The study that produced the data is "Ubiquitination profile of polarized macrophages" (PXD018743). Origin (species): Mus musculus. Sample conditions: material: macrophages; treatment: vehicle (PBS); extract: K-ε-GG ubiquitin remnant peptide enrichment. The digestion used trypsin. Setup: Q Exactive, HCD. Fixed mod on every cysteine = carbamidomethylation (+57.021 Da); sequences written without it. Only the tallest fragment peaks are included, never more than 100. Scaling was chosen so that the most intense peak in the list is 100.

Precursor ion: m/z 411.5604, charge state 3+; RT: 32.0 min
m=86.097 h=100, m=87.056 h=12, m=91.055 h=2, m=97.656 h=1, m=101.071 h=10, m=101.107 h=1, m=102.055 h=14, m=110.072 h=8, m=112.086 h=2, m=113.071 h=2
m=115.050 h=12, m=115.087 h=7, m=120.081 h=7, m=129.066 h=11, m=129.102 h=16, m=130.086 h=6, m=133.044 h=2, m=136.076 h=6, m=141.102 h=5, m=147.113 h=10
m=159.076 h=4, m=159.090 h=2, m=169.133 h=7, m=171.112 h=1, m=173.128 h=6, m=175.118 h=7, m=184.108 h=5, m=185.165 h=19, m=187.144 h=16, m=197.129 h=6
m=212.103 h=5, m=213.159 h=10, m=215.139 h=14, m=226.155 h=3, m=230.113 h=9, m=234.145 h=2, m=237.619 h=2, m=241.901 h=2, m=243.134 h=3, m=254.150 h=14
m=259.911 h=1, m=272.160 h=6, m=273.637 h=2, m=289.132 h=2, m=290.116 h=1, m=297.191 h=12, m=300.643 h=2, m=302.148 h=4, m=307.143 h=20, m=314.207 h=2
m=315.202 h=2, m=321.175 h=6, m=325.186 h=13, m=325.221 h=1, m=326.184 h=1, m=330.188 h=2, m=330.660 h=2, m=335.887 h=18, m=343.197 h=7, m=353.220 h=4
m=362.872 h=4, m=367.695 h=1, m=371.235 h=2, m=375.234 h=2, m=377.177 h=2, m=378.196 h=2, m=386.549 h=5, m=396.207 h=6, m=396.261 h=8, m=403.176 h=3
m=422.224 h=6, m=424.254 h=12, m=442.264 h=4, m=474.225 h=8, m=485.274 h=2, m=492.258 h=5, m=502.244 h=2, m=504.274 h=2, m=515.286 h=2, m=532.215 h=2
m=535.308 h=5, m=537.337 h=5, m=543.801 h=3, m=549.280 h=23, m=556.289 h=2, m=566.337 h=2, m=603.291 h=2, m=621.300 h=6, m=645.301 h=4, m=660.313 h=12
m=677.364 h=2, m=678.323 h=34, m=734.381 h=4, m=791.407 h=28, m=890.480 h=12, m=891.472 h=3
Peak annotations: {"147.113": "y1+ +K", "307.143": "y2+ +C", "549.280": "y3+ +K(gg)", "678.323": "y4+ +E", "791.407": "y5+ +I", "396.207": "y5++", "890.480": "y6+ +V", "129.066": "b2+ +AG", "230.113": "b3+ +T", "343.197": "b4+ +L", "442.264": "b5+ +V", "129.102": "y1-H2O+", "130.086": "y1-NH3+", "289.132": "y2-H2O+", "290.116": "y2-NH3+", "660.313": "y4-H2O+", "330.660": "y4-H2O++", "543.801": "y8-H2O++", "212.103": "b3-H2O+", "325.186": "b4-H2O+", "424.254": "b5-H2O+", "537.337": "b6-H2O+", "101.071": "a2+", "315.202": "a4+", "159.076": "internal GT", "185.165": "internal LV-CO", "187.144": "internal TL-CO", "197.129": "internal TL-H2O", "213.159": "internal LV", "215.139": "internal TL", "243.134": "internal IE", "254.150": "internal GTL-H2O", "272.160": "internal GTL", "314.207": "internal TLV", "403.176": "internal K(gg)C", "485.274": "internal IEK(gg)", "532.215": "internal EK(gg)C", "645.301": "internal IEK(gg)C", "86.097": "imm(L/I)", "101.107": "imm(K)", "102.055": "imm(E)", "133.044": "imm(C(cam))"}
Peptide call: AGTLVIEK(gg)CK (0.99)
Calculated monoisotopic mass: 1231.6595 Da; Error: -0.1 ppm; Intensity explained: 67%; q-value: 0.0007; Protein match: Phosphatidylinositol 4,5-bisphosphate 3-kinase catalytic subunit gamma isoform (Pik3cg, Q9JHG7); Location: 793-802; Organism: Mus musculus; Order taken from the database: A1-G2